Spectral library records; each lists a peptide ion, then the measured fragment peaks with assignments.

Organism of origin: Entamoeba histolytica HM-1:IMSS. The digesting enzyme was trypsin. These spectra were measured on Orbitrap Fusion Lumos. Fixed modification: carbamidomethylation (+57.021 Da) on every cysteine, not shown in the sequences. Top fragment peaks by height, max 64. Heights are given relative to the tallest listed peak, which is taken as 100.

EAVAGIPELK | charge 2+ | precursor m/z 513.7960
• m=110.071 i=2
• m=120.081 i=6
• m=129.066 i=1 int AG
• m=129.102 i=6 y(1)-H2O
• m=130.086 i=4 y(1)-NH3
• m=136.076 i=3
• m=143.118 i=15 int AV-CO
• m=147.113 i=8 y(1)
• m=155.081 i=10
• m=156.077 i=2
• m=171.113 i=9 int AV
• m=173.092 i=29 a(2)
• m=173.128 i=1
• m=175.119 i=4
• m=183.076 i=20 b(2)-H2O
• m=183.149 i=1
• m=187.144 i=3
• m=197.129 i=1
• m=199.108 i=3 int PE-CO
• m=199.181 i=2
• m=201.087 i=47 b(2)
• m=201.124 i=1
• m=214.155 i=1
• m=227.103 i=19 int PE
• m=227.176 i=2
• m=228.134 i=4 int VAG
• m=242.150 i=2 int AVA
• m=242.186 i=2 y(2)-H2O
• m=244.129 i=2
• m=244.213 i=9
• m=254.150 i=17
• m=260.197 i=27 y(2)
• m=271.176 i=1
• m=282.145 i=22 b(3)-H2O
• m=300.156 i=9 b(3)
• m=300.203 i=4
• m=313.224 i=4
• m=325.188 i=3
• m=329.146 i=1
• m=340.186 i=16 int IPE
• m=353.182 i=10 b(4)-H2O
• m=358.195 i=2
• m=371.193 i=2 b(4)
• m=371.229 i=2 y(3)-H2O
• m=382.209 i=3
• m=389.240 i=3 y(3)
• m=397.207 i=2 int GIPE
• m=399.223 i=1
• m=410.203 i=12 b(5)-H2O
• m=450.272 i=2
• m=468.248 i=3
• m=468.280 i=3 y(4)-H2O
• m=482.297 i=2
• m=486.292 i=100 y(4)
• m=492.820 i=2
• m=510.293 i=3
• m=553.334 i=3
• m=581.327 i=3
• m=599.376 i=6 y(5)
• m=656.397 i=39 y(6)
• m=701.344 i=1
• m=727.434 i=58 y(7)
• m=813.444 i=1
• m=826.501 i=11 y(8)
Reliability: 0.99

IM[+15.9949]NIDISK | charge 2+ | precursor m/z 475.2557
• m=101.071 i=7
• m=102.055 i=8
• m=110.071 i=16
• m=120.081 i=23
• m=129.102 i=61 y(1)-H2O
• m=130.086 i=27 y(1)-NH3
• m=131.118 i=6
• m=133.043 i=5
• m=136.076 i=27
• m=143.118 i=5
• m=147.113 i=48 y(1)
• m=157.133 i=8
• m=169.133 i=12
• m=171.113 i=6
• m=173.128 i=14
• m=175.119 i=16
• m=180.102 i=100
• m=181.061 i=10
• m=183.149 i=7
• m=197.128 i=15 b(2)-CH4SO
• m=198.087 i=7
• m=199.108 i=12
• m=200.139 i=9
• m=201.123 i=7
• m=211.144 i=8
• m=216.134 i=7 y(2)-H2O
• m=221.145 i=11
• m=227.103 i=6
• m=228.134 i=13
• m=234.145 i=35 y(2)
• m=244.165 i=20
• m=244.213 i=37
• m=246.124 i=14
• m=261.127 i=16 b(2)
• m=262.086 i=14
• m=300.203 i=22
• m=314.220 i=6
• m=340.185 i=5
• m=343.161 i=25 int NID
• m=347.229 i=22 y(3)
• m=375.170 i=16 b(3)
• m=386.713 i=10
• m=397.292 i=12
• m=418.205 i=39
• m=426.198 i=6
• m=443.257 i=15 parent-CH4SO^2
• m=456.245 i=6 int NIDI
• m=462.256 i=26 y(4)
• m=490.196 i=13 int M[+15.9949]NID
• m=539.283 i=9 b(5)-CH4SO
• m=575.338 i=13 y(5)
• m=583.346 i=14
• m=603.280 i=9 b(5)
• m=631.237 i=5
• m=637.298 i=7
• m=672.355 i=7 y(6)-NH3
• m=676.318 i=22
• m=689.382 i=56 y(6)
• m=707.380 i=7
• m=737.345 i=9
• m=738.348 i=21
• m=772.418 i=33 y(7)-CH4SO
• m=835.400 i=24
• m=836.415 i=46 y(7)
Reliability: 0.99

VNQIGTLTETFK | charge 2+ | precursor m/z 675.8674
• m=147.113 i=12 y(1)
• m=159.092 i=2
• m=169.097 i=9
• m=186.124 i=7 a(2)
• m=196.145 i=4
• m=197.092 i=13 b(2)-NH3
• m=197.129 i=8
• m=214.119 i=35 b(2)
• m=214.155 i=11 int QI-CO
• m=226.082 i=7
• m=231.098 i=2 int TE
• m=231.145 i=10
• m=235.144 i=3
• m=242.150 i=5 int QI
• m=243.109 i=27 int NQ
• m=244.213 i=9
• m=254.150 i=3
• m=293.161 i=2
• m=294.145 i=2
• m=294.181 i=11 y(2)
• m=297.156 i=3
• m=300.203 i=4
• m=311.171 i=2
• m=314.182 i=5 a(3)
• m=324.166 i=2 b(3)-H2O
• m=325.151 i=13 b(3)-NH3
• m=332.145 i=2 int TET
• m=342.177 i=56 b(3)
• m=355.198 i=4
• m=356.194 i=5 int NQI
• m=365.183 i=3
• m=373.207 i=3 int GTLT
• m=383.192 i=3
• m=393.213 i=16
• m=395.229 i=18 y(3)
• m=410.240 i=7
• m=438.235 i=3 b(4)-NH3
• m=455.263 i=3 b(4)
• m=484.240 i=4
• m=506.261 i=4 y(4)-H2O
• m=524.271 i=11 y(4)
• m=551.797 i=3
• m=560.306 i=13 y(10)-H2O^2
• m=567.278 i=4
• m=585.288 i=5
• m=588.298 i=4
• m=600.305 i=3
• m=603.299 i=3
• m=608.818 i=3
• m=609.317 i=4
• m=625.319 i=24 y(5)
• m=714.348 i=3
• m=732.355 i=3
• m=738.403 i=15 y(6)
• m=839.451 i=11 y(7)
• m=878.461 i=13 y(8)-H2O
• m=896.471 i=100 y(8)
• m=991.543 i=4 y(9)-H2O
• m=1009.555 i=38 y(9)
• m=1119.603 i=3 y(10)-H2O
• m=1120.591 i=11 y(10)-NH3
• m=1137.613 i=8 y(10)
• m=1251.655 i=3 y(11)
• m=1263.630 i=2
Reliability: 0.99

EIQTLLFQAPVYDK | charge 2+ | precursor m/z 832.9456
• m=169.133 i=9 int PV-CO
• m=185.092 i=8
• m=195.077 i=5
• m=197.128 i=29 int PV
• m=199.181 i=7 int LL-CO
• m=202.119 i=4 int QT-CO
• m=212.103 i=28 int QT-H2O
• m=213.087 i=7
• m=214.156 i=5 int IQ-CO
• m=215.139 i=47 a(2)
• m=225.123 i=15 b(2)-H2O
• m=227.175 i=6 int LL
• m=230.114 i=15 int QT
• m=242.150 i=13 int IQ
• m=243.134 i=15 b(2)
• m=244.213 i=15
• m=262.140 i=17 y(2)
• m=268.166 i=5 int APV
• m=276.134 i=7 int FQ
• m=300.203 i=6
• m=308.161 i=5
• m=325.187 i=13
• m=326.170 i=8
• m=328.223 i=4 int TLL
• m=343.197 i=10 a(3)
• m=347.172 i=5 int FQA
• m=353.182 i=23 b(3)-H2O
• m=355.233 i=7
• m=360.192 i=7 int PVY
• m=371.193 i=15 b(3)
• m=389.218 i=7 int LFQ
• m=410.204 i=4
• m=411.261 i=4
• m=425.203 i=37 y(3)
• m=436.219 i=41
• m=439.254 i=13
• m=454.230 i=43 b(4)-H2O
• m=460.255 i=4 int LFQA
• m=472.241 i=17 b(4)
• m=475.219 i=18 int PVYD
• m=521.308 i=4
• m=524.271 i=5 y(4)
• m=539.320 i=4
• m=546.255 i=6
• m=549.303 i=11
• m=567.313 i=19 b(5)-H2O
• m=585.327 i=8 b(5)
• m=621.324 i=100 y(5)
• m=680.397 i=5 b(6)-H2O
• m=692.361 i=49 y(6)
• m=702.881 i=7 y(12)-H2O^2
• m=703.382 i=7 y(12)-H2O^2 M+1
• m=802.407 i=5 y(7)-H2O
• m=803.391 i=17 y(7)-NH3
• m=820.419 i=19 y(7)
• m=824.451 i=5
• m=932.451 i=5
• m=967.488 i=62 y(8)
• m=1080.571 i=60 y(9)
• m=1193.655 i=16 y(10)
• m=1211.640 i=7
• m=1294.705 i=19 y(11)
• m=1405.746 i=4 y(12)-NH3
• m=1422.755 i=4 y(12)
Reliability: 0.99

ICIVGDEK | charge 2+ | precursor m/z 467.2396
• m=98.060 i=50
• m=101.071 i=14
• m=102.055 i=12 Imm-E
• m=110.071 i=8
• m=120.081 i=14
• m=129.102 i=57 y(1)-H2O
• m=130.086 i=25 y(1)-NH3
• m=131.118 i=25
• m=136.039 i=16
• m=136.076 i=13
• m=143.081 i=7
• m=147.113 i=46 y(1)
• m=148.043 i=9
• m=154.050 i=37
• m=162.058 i=13
• m=171.076 i=12
• m=183.113 i=12
• m=190.053 i=100
• m=199.180 i=34
• m=200.037 i=11
• m=201.123 i=12
• m=218.048 i=11
• m=227.175 i=7
• m=229.119 i=11
• m=229.155 i=11
• m=235.075 i=58
• m=240.134 i=11
• m=242.150 i=7
• m=244.213 i=26
• m=246.127 i=20 a(2)
• m=255.097 i=9
• m=257.161 i=15
• m=258.145 i=42 y(2)-H2O
• m=274.122 i=32 b(2)
• m=275.171 i=27
• m=276.155 i=21 y(2)
• m=284.161 i=6
• m=300.203 i=11
• m=309.155 i=7
• m=319.096 i=10
• m=326.170 i=6
• m=327.166 i=16
• m=354.164 i=7
• m=358.161 i=21
• m=387.209 i=6 b(3)
• m=388.256 i=21
• m=435.731 i=18
• m=440.250 i=12
• m=448.203 i=24 y(4)
• m=483.209 i=14
• m=489.302 i=8
• m=499.288 i=7
• m=517.298 i=21
• m=547.272 i=27 y(5)
• m=586.356 i=64
• m=616.367 i=20
• m=660.355 i=41 y(6)
• m=699.439 i=27
• m=705.377 i=14
• m=706.381 i=28
• m=727.395 i=12
• m=745.407 i=56
• m=819.472 i=7
• m=820.385 i=33 y(7)
Reliability: 0.99